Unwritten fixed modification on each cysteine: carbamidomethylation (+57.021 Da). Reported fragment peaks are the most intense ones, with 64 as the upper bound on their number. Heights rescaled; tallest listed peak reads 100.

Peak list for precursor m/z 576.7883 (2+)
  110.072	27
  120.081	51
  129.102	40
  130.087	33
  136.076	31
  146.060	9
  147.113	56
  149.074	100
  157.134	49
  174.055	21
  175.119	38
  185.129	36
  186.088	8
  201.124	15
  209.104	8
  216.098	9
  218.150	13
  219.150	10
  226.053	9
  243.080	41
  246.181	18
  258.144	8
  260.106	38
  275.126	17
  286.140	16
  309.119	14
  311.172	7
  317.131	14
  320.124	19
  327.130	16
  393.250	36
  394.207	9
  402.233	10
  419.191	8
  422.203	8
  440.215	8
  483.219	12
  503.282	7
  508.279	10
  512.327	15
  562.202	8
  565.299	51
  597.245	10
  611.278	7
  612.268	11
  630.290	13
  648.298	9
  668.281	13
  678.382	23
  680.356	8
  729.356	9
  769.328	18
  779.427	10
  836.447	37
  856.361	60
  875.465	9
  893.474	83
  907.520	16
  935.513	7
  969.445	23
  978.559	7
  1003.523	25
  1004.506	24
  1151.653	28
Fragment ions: 147.113 y1; 246.181 y2; 393.250 y3; 508.279 y4; 565.299 y5; 678.382 y6; 779.427 y7; 836.447 y8; 893.474 y9; 260.106 b2; 317.131 b3; 129.102 y1-H2O; 130.087 y1-NH3; 875.465 y9-H2O; 1003.523 y10-H2O; 1004.506 y10-NH3; 243.080 b2-NH3; 216.098 GGT internal; 286.140 LGD internal; 320.124 GDF internal; 419.191 GDFV internal; 120.081 F immonium
Suggested sequence: MQGGTLGDFVK [high, 99%]
Chemical formula: C50H81N13O16S
Monoisotopic mass: 1151.5645 Da
Precursor error: -2.1 ppm
Cleavages seen: 9 of 10
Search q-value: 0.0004
Order not shown by the fragments: M1-Q2

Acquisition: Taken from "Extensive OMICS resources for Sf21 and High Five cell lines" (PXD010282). The study's record names Spodoptera frugiperda and Trichoplusia ni. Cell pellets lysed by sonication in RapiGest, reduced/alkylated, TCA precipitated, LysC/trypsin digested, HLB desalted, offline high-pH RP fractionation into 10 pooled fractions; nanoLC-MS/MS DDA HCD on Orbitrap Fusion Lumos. Conditions of this sample: strain: Sf21; material: cells; extract: tryptic peptides, high pH reversed-phase prefractionated; method: MaxQuant Andromeda peak list, HCD FTMS. The digest was prepared with trypsin. Charge deconvolution was applied to those fragments whose charge was readable.